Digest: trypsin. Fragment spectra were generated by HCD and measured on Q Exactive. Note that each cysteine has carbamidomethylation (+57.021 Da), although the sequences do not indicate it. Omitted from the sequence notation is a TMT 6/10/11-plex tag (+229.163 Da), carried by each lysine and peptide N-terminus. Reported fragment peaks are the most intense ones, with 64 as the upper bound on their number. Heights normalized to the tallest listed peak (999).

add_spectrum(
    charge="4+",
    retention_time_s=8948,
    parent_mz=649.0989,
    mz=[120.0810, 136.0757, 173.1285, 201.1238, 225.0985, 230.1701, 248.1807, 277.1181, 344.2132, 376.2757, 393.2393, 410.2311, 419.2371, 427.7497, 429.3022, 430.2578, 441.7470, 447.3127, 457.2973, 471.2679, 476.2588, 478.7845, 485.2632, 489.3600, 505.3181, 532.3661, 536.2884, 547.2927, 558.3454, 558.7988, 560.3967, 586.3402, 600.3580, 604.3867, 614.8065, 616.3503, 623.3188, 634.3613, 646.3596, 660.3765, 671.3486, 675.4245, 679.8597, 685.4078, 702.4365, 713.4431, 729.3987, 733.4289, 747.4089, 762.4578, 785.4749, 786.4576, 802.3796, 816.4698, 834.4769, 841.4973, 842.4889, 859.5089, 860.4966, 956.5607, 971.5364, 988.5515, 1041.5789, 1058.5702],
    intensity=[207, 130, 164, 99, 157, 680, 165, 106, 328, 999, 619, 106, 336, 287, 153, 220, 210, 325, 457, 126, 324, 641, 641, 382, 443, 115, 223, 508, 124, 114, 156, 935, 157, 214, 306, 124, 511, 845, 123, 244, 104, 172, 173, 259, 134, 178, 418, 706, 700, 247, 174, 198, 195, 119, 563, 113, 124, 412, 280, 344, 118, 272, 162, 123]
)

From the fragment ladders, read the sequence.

The precursor ion at m/z 649.0989 carries charge 4+, so its neutral mass is 2592.366 Da.

y ladder (C-terminus first), start = water + proton (19.018):
y1 376.2757: +357.2579 = K(+229.16)
y2 505.3181: +129.0424 = E
y3 634.3613: +129.0432 = E
y4 733.4289: +99.0676 = V
y5 834.4769: +101.0480 = T
y6 971.5364: +137.0595 = H
y7 1058.5702: +87.0338 = S
How far from the last y ion to MH+? 1534.80 = residues left unassigned

b series, reading in from the N-terminus, initial value a proton (1.007):
b1 344.2132: +343.2059 = N with the terminal +229.16
b2 457.2973: +113.0841 = L/I
b3 586.3402: +129.0429 = E
b4 685.4078: +99.0676 = V

The complement of y 1058.5702 lies 850.40 from b 685.4078: residues left unassigned

Partial sequence: NLEV{850.40}SHTVEEK. Leu and Ile weigh the same, so both are written L.

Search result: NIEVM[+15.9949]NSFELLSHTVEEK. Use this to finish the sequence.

Gap 850.40 -> M[+15.9949]NSFELL (850.389)
Its calculated mass is 2592.351 Da, and the precursor gives 2592.366.

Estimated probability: 90%
Fragment assignments: 120.0810: Imm-F, 230.1701: tag ion, 344.2132: b1, 376.2757: y1, 429.3022: a2, 457.2973: b2, 505.3181: y2, 558.3454: a3, 586.3402: b3, 616.3503: y3-18, 634.3613: y3, 685.4078: b4, 733.4289: y4, 816.4698: y5-18, 834.4769: y5, 971.5364: y6, 1058.5702: y7